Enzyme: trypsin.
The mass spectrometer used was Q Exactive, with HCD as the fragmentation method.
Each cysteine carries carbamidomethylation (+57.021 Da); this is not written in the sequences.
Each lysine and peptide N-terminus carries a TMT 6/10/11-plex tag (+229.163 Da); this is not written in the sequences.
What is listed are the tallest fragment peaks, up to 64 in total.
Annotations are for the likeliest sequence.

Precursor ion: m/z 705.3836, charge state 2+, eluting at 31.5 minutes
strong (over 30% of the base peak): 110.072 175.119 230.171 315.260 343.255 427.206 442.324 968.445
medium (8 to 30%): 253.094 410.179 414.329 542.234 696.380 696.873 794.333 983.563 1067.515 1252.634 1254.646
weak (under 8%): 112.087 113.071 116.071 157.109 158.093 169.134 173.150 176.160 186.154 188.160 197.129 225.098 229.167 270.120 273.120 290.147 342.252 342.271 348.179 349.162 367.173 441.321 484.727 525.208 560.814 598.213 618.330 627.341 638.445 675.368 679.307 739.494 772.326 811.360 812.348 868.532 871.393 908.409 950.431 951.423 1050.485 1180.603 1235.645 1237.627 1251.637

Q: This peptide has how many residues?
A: 10 residues long.

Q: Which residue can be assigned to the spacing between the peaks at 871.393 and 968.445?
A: Difference 97.052, in line with proline (P) (residue mass 97.053).

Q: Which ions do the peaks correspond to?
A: 175.119: y1 +R | 290.147: y2 +D | 427.206: y3 +H | 542.234: y4 +D | 772.326: y6 +TE | 871.393: y7 +V | 968.445: y8 +P | 484.727: y8++ | 1067.515: y9 +V | 343.255: b1 +L | 442.324: b2 +V | 638.445: b4 +PV | 739.494: b5 +T | 868.532: b6 +E | 983.563: b7 +D | 560.814: b8++ +H | 1235.645: b9 +D | 618.330: b9++ | 157.109: y1-H2O | 158.093: y1-NH3 | 273.120: y2-NH3 | 410.179: y3-NH3 | 525.208: y4-NH3 | 950.431: y8-H2O | 951.423: y8-NH3 | 1050.485: y9-NH3 | 315.260: a1 | 414.329: a2 | 696.380: precursor-H2O++ | 696.873: precursor-NH3++ | 169.134: internal VP-CO | 197.129: internal VP | 225.098: internal DH-CO | 253.094: internal DH | 679.307: internal PVTEDH | 110.072: Imm-H | 112.087: Imm-R-NH3 | 230.171: tag ion

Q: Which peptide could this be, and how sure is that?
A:
  LVPVTEDHDR (secure)

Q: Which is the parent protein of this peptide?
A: Biliverdin reductase B (BLVRB, A0A669DAL7), residues 139 to 148.

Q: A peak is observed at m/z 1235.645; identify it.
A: The signal at m/z 1235.645 is annotated b9: the first 9 residues (LVPVTEDHD), charge 1+.